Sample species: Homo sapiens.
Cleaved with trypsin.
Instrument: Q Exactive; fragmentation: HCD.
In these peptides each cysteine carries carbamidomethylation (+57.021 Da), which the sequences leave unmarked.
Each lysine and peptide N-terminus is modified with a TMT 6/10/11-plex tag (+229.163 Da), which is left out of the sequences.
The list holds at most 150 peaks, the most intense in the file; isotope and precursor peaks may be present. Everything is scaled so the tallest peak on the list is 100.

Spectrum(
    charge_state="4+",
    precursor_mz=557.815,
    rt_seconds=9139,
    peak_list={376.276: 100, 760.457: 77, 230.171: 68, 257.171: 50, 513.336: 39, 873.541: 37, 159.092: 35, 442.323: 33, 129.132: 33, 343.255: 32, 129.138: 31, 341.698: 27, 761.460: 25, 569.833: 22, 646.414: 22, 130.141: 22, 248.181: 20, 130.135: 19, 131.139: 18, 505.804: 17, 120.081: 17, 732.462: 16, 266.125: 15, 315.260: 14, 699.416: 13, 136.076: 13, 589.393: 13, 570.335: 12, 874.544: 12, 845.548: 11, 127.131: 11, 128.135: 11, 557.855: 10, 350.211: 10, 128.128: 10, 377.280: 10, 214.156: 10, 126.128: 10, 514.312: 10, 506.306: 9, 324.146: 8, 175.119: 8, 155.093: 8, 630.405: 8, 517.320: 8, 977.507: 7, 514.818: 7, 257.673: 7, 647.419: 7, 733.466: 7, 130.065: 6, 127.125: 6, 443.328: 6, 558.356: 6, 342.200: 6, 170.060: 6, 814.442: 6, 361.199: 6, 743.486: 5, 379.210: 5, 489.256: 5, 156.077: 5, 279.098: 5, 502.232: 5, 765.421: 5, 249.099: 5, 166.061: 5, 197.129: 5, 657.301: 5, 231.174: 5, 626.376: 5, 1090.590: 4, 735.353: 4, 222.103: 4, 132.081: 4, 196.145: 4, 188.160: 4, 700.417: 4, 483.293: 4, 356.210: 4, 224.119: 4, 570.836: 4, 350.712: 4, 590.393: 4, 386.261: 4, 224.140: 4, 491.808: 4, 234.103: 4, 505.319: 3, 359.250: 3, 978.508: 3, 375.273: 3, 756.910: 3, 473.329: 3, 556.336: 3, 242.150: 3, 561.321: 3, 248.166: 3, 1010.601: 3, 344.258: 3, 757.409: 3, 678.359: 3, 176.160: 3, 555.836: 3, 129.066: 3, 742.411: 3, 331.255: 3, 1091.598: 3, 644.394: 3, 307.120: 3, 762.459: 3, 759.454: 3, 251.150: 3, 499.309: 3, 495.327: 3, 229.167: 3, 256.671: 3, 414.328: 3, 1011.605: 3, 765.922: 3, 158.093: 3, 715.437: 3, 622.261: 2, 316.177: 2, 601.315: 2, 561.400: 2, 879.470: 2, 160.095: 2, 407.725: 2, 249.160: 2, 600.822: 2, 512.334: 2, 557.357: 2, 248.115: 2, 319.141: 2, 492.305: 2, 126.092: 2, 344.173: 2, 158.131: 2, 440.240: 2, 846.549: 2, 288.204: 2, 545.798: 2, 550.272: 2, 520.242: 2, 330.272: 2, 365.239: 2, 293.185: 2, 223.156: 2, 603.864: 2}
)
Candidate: IVFGNIHQIYDWHK - 99%
Modifications: only the fixed ones
Elemental formula: C101[13C]8H160N24[15N]2O24
Theoretical neutral mass: 2227.2308 Da
Backbone bonds with an ion: 13 of 13
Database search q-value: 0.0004
Taxon: Homo sapiens
Residues the ladder does not order: none
Labelled peaks:
- y1+ +K, 376.276
- y2+ +H, 513.336
- y2++, 257.171
- y3+ +W, 699.416
- y3++, 350.211
- y4+ +D, 814.442
- y4++, 407.725
- y5+ +Y, 977.507
- y5++, 489.256
- y6+ +I, 1090.590
- y6++, 545.798
- y8++ +HQ, 678.359
- b1+ +I, 343.255
- b2+ +V, 442.323
- b3+ +F, 589.393
- b4+ +G, 646.414
- b5+ +N, 760.457
- b6+ +I, 873.541
- b7+ +H, 1010.601
- b7++, 505.804
- b8++ +Q, 569.833
- b9++ +I, 626.376
- b11++ +YD, 765.421
- y1-NH3+, 359.250
- y2-H2O+, 495.327
- y3-NH3++, 341.698
- y7-H2O++, 600.822
- y7-NH3++, 601.315
- b8-NH3++, 561.321
- b11-NH3++, 756.910
- a1+, 315.260
- a2+, 414.328
- a3+, 561.400
- a5+, 732.462
- a6+, 845.548
- int. QI-CO, 214.156
- int. IH-CO, 223.156
- int. QI, 242.150
- int. IH, 251.150
- int. HQ, 266.125
- int. YD, 279.098
- int. FGN, 319.141
- int. WH, 324.146
- int. IHQ, 379.210
- int. QIYD, 520.242
- F immonium, 120.081
- Y immonium, 136.076
- W immonium, 159.092
- tag ion, 230.171
- reporter ion, 126.128
- reporter ion, 127.125
- reporter ion, 127.131
- reporter ion, 128.128
- reporter ion, 128.135
- reporter ion, 129.132
- reporter ion, 129.138
- reporter ion, 130.135
- reporter ion, 130.141
- reporter ion, 131.139
- W immonium 13C, 160.095
- tag ion 13C, 231.174
- y2++ 13C, 257.673
- y3-NH3++ 13C, 342.200
- b1+ 13C, 344.258
- y3++ 13C, 350.712
- y1+ 13C, 377.280
- b2+ 13C, 443.328
- b7++ 13C, 506.306
- b8++ 13C, 570.335
- b8++ 13C2, 570.836
- b3+ 13C, 590.393
- b4+ 13C, 647.419
- y3+ 13C, 700.417
- a5+ 13C, 733.466
- b11-NH3++ 13C, 757.409
- b5+ 13C, 761.460
- b5+ 13C2, 762.459
- b11++ 13C, 765.922
- a6+ 13C, 846.549
- b6+ 13C, 874.544
- y5+ 13C, 978.508
- b7+ 13C, 1011.605
- y6+ 13C, 1091.598